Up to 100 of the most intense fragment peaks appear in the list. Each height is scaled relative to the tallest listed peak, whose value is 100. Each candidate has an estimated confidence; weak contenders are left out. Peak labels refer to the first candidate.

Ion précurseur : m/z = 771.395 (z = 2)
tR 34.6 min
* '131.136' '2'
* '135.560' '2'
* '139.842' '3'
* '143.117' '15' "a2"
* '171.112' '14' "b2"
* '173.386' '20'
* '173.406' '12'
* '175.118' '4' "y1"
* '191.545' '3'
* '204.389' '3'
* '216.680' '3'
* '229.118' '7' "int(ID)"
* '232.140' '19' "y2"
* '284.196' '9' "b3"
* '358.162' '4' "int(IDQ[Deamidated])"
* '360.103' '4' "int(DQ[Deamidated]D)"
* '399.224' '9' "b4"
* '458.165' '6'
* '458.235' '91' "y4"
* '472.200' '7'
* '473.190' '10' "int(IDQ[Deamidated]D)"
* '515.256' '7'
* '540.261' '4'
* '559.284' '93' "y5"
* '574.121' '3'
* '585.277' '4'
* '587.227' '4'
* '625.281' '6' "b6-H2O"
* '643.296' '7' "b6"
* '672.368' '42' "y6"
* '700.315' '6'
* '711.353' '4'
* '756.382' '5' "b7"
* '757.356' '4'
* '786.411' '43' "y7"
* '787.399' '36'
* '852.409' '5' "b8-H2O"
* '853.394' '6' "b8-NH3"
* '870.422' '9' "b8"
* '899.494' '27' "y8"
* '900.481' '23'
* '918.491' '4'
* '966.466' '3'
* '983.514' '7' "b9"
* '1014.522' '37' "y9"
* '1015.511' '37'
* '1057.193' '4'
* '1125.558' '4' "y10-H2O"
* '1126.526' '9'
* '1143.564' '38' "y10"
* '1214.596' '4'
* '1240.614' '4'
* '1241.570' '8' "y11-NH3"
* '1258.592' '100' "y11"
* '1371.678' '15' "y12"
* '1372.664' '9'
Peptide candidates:
1. GLIDQ[Deamidated]DLNITPEGR, probability 95%
Monoisotopic mass: 1540.7733 Da
Intensity explained: 73%
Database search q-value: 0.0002
Protein match: Uncharacterized protein (FEAC_23570, A0A0D8FRH0)
Position in protein: 222-235
Organism: Ferrimicrobium acidiphilum
Precursor neutral mass: 1540.775 Da

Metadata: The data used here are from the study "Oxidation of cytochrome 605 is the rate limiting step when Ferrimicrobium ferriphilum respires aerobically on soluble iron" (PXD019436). The sample derives from Ferrimicrobium acidiphilum DSM 19497. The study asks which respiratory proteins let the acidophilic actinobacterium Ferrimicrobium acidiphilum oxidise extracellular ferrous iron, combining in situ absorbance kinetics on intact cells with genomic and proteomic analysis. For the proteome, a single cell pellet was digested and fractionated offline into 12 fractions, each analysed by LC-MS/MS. Experimental condition: run type: fraction series; strain: DSM 19497; material: cells; fraction: basic reverse phase fraction 06. Cleaved with trypsin. Acquisition: HCD on Orbitrap Fusion.